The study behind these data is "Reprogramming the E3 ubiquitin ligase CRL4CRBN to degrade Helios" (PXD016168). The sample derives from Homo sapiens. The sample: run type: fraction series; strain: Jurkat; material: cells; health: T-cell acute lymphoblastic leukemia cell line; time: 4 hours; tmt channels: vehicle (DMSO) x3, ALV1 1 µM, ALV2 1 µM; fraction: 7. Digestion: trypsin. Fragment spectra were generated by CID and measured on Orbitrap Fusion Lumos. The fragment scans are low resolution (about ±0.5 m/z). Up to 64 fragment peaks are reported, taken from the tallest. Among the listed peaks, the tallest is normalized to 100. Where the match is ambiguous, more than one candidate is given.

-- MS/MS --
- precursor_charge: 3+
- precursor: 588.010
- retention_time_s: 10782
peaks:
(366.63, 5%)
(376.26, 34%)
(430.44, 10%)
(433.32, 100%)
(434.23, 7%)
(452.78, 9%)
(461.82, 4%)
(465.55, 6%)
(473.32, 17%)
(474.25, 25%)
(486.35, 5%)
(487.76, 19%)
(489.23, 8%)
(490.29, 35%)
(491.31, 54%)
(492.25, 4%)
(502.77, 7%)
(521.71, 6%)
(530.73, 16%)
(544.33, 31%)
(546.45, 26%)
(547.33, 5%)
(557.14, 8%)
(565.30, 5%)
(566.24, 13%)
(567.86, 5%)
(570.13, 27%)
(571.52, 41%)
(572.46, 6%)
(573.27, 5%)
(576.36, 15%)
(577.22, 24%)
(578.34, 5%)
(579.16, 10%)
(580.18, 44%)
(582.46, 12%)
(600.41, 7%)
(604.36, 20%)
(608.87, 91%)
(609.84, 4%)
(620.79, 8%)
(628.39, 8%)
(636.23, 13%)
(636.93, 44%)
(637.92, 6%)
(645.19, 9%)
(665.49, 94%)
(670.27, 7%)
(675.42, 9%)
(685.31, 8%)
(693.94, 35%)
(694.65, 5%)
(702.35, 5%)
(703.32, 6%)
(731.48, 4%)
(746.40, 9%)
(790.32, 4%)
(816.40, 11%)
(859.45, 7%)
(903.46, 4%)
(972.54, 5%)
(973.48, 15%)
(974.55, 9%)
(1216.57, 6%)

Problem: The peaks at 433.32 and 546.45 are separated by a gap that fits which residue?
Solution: The residue mass of leucine or isoleucine (L/I) is 113.08, which matches the gap of 113.13.

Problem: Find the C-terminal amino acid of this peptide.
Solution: K, that is, lysine.

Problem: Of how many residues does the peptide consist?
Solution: 11 residues long.

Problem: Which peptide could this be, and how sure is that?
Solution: [TMT6plex]-TTWINELELGK[TMT6plex] (prob. 0.99)

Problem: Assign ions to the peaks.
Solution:
y2 433.32
b9^2 665.49
b8^2 608.87
b10^2 693.94
y1 376.26
b7^2 544.33
y3 546.45
b6^2 487.76
y4 675.42
y2 iso1 434.23
b8 1216.57
y3 iso1 547.33
b4 731.48

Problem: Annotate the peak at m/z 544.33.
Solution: The peak at m/z 544.33 is b7^2: the first 7 residues (TTWINEL), charge 2+.

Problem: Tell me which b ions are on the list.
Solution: b4, b6, b7, b8, b9 and b10.

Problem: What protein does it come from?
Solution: Fanconi anemia group J protein (BRIP1, Q9BX63), residues 1215 to 1225.

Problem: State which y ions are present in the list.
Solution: y1, y2, y3 and y4.